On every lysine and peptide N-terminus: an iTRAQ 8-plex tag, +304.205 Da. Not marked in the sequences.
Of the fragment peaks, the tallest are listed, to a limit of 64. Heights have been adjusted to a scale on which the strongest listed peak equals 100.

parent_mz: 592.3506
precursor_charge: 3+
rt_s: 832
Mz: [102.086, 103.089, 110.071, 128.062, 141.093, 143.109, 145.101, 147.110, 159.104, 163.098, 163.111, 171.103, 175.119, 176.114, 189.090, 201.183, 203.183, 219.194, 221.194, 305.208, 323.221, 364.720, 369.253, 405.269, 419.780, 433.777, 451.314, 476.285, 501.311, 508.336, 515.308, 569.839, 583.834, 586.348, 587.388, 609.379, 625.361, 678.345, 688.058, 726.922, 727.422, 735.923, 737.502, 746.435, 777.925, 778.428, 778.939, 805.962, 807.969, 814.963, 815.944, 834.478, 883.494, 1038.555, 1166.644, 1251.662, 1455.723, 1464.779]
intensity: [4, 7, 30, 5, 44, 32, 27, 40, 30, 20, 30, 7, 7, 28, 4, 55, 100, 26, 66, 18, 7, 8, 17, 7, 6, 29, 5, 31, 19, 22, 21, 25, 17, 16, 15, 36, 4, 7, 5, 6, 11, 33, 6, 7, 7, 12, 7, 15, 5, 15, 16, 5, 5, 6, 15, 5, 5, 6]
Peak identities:
451.314  y1
508.336  y2
609.379  y3
746.435  y4
1038.555  y6
737.502  b1
369.253  b1^2
433.777  b2^2
515.308  b3^2
1166.644  b4
583.834  b4^2
364.720  y4-H2O^2
625.361  b5-H2O^2
586.348  parent-H2O^3
110.071  imm(H)
305.208  tag ion
Proposed peptide: KEYHTGK
Confidence: 0.90
Molecular formula: C59[13C]21H131N20[15N]3O21
Share of listed intensity explained: 24%
Measured neutral mass: 1774.030 Da

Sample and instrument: Sample conditions: organism: Mus musculus; strain: C57BL/6; material: circulating small extracellular vesicles from blood; extract: ultracentrifugation-purified small extracellular vesicles, tryptic peptides; diet: control diet and high fat diet samples mixed (iTRAQ). The proteins had been digested by trypsin. Spectra from Q Exactive.